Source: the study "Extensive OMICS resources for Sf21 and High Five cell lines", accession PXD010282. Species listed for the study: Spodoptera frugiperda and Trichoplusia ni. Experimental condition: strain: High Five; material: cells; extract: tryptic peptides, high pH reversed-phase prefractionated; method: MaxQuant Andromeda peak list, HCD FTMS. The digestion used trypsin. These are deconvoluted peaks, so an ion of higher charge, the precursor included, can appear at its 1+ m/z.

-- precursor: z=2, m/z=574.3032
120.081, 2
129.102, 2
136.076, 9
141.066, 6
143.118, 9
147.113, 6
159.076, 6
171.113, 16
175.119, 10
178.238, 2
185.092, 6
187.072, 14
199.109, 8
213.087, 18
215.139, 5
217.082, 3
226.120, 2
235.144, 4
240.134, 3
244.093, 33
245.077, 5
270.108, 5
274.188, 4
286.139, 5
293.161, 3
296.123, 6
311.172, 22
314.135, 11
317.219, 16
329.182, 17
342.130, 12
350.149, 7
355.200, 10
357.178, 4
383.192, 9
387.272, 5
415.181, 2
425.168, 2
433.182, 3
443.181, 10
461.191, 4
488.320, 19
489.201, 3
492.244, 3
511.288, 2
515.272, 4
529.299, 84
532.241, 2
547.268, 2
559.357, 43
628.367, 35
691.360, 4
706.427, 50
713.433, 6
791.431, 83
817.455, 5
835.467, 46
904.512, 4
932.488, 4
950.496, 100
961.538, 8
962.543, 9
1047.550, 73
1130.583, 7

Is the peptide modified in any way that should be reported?
Nope.

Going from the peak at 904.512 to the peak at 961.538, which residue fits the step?
The gap equals 57.026 and corresponds to glycine (G), which has a residue mass of 57.021.

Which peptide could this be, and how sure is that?
1) ADGLYVPDGIK (high, 99%)

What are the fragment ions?
529.299 is y5, 791.431 is y7, 628.367 is y6, 244.093 is b3, 329.182 is a4, 317.219 is y3, 187.072 is b2, 383.192 is internal PDGI, 962.543 is y9 iso1, 136.076 is immonium Y, 961.538 is y9, 147.113 is y1, 159.076 is a2, 270.108 is internal PDG, 286.139 is internal DGL, 357.178 is b4, 904.512 is y8, 511.288 is y5-H2O, 129.102 is y1-H2O

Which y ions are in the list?
y1, y3, y5, y6, y7, y8 and y9.

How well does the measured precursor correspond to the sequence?
Expected m/z 574.3033; deviation -0.2 ppm.

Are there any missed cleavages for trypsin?
No.

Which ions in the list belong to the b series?
b2, b3 and b4.